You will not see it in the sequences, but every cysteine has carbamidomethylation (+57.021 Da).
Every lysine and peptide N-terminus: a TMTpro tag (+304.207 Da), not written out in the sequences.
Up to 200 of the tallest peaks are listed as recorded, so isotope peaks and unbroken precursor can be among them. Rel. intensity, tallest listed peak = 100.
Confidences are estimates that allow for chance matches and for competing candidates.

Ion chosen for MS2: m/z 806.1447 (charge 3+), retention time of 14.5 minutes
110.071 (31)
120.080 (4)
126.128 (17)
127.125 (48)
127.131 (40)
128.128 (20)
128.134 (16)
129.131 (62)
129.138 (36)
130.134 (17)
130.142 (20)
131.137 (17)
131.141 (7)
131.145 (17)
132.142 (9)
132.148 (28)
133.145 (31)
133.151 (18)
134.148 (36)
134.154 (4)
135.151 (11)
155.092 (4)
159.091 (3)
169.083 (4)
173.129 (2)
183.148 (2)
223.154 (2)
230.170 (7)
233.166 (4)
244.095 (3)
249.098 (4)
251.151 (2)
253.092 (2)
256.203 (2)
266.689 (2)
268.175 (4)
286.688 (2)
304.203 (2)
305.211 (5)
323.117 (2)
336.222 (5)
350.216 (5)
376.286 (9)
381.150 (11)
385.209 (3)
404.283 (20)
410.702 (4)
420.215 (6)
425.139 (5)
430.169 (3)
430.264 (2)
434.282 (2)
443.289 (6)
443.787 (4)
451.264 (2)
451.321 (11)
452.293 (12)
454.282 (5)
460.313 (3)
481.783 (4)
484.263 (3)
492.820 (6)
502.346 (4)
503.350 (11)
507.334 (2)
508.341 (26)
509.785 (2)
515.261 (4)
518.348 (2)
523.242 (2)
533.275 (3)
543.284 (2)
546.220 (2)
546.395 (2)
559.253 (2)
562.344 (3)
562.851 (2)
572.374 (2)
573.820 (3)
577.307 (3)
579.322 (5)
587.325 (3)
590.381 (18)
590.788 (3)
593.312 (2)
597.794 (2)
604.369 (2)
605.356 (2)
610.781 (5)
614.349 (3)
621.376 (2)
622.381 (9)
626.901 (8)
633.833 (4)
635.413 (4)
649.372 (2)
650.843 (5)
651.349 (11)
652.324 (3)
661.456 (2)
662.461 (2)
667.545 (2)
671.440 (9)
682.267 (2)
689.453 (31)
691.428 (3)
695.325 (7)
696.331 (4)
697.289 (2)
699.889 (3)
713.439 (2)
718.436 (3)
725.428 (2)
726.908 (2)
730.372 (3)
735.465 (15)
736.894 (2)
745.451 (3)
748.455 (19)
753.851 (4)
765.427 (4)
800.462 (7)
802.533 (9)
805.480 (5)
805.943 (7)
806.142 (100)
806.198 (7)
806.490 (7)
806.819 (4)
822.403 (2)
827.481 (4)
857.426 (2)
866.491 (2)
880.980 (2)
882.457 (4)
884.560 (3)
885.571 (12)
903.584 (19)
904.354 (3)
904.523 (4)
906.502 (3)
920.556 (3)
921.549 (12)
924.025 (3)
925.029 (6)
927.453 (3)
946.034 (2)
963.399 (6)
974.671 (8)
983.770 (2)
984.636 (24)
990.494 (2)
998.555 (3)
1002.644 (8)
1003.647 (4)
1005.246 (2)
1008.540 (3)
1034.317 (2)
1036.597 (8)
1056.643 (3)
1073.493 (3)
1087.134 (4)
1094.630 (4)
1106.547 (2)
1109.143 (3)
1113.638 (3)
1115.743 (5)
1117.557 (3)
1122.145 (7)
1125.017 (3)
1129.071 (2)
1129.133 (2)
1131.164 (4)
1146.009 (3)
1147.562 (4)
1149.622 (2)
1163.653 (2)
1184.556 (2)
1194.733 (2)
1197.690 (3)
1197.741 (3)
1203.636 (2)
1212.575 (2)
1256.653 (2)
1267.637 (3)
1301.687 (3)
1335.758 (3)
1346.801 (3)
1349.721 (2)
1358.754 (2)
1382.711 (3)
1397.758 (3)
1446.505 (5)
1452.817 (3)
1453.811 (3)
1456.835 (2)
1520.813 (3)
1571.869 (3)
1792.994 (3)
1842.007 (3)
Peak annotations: 451.321 is y1 +K, 508.341 is y2 +G, 622.381 is y3 +N, 735.465 is y4 +L, 921.549 is y5 +W, 1301.687 is y8 +HQD, 651.349 is y8^2, 404.283 is b1 +V, 503.350 is b2 +V, 590.381 is b3 +S, 689.453 is b4 +V, 802.533 is b5 +L, 903.584 is b6 +T, 1002.644 is b7 +V, 1115.743 is b8 +L, 626.901 is b9^2 +H, 748.455 is b11^2 +QD, 604.369 is y3-18, 605.356 is y3-17, 718.436 is y4-17, 904.523 is y5-17, 509.785 is y6-18^2, 573.820 is y7-18^2, 1397.758 is y9-17, 998.555 is y15-17^2, 572.374 is b3-18, 671.440 is b4-18, 885.571 is b6-18, 984.636 is b7-18, 946.034 is b14-18^2, 376.286 is a1, 661.456 is a4, 800.462 is precursor-17^3, 806.142 is precursor^3, 223.154 is int LH-28, 244.095 is int QD, 251.151 is int LH, 350.216 is int VLH, 381.150 is int HQD, 430.169 is int QDW, 451.264 is int TVLH, 110.071 is Imm-H, 159.091 is Imm-W, 305.211 is tag ion, 126.128 is reporter ion, 127.125 is reporter ion, 127.131 is reporter ion, 128.128 is reporter ion, 128.134 is reporter ion, 129.131 is reporter ion, 129.138 is reporter ion, 130.134 is reporter ion, 130.142 is reporter ion, 131.137 is reporter ion, 131.141 is reporter ion, 131.145 is reporter ion, 132.142 is reporter ion, 132.148 is reporter ion, 133.145 is reporter ion, 133.151 is reporter ion, 134.148 is reporter ion, 134.154 is reporter ion, 135.151 is reporter ion, 1003.647 is b7 iso1
Top hit: VVSVLTVLHQDWLNGK, 0.99
Elemental formula: C99[13C]14H184N24[15N]4O29
Share of listed intensity explained: 68%
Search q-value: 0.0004
Precursor neutral mass: 2415.412 Da

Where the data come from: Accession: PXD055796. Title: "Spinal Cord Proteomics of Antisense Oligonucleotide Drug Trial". Sample species: Homo sapiens. Recorded for this sample: run type: fraction series; material: spinal cord tissue; extract: high-pH reversed-phase peptide fraction; fraction: 49. Digested with trypsin. Note that the data were acquired on Orbitrap Astral with HCD fragmentation.